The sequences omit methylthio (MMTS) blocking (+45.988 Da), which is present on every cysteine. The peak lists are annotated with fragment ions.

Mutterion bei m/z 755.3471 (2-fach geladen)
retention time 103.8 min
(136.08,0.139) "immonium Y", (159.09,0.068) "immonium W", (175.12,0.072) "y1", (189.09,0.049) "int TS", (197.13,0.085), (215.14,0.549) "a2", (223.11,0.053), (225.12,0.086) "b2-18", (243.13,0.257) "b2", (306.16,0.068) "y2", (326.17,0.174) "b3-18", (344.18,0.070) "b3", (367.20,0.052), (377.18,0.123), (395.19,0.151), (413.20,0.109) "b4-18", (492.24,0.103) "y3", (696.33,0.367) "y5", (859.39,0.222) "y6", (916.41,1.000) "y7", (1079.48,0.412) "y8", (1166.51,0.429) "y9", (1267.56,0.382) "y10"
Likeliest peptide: ELTSYGYGFWMR
Probability: 99%
PTMs: none | Theoretical neutral mass: 1508.6758 Da | Share of listed intensity explained: 91% | Bond coverage: 9 of 11 | Observed mass: 1508.680 Da | Order taken from the database: E1-L2, G8-F9

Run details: Source species: Paramecium triaurelia. Sample details: strain: 51; material: whole cells; time: about 1.5 h before onset of autogamy; extract: anti-FLAG immunoprecipitation. The proteins underwent trypsin digestion. The instrument was LTQ Orbitrap Elite.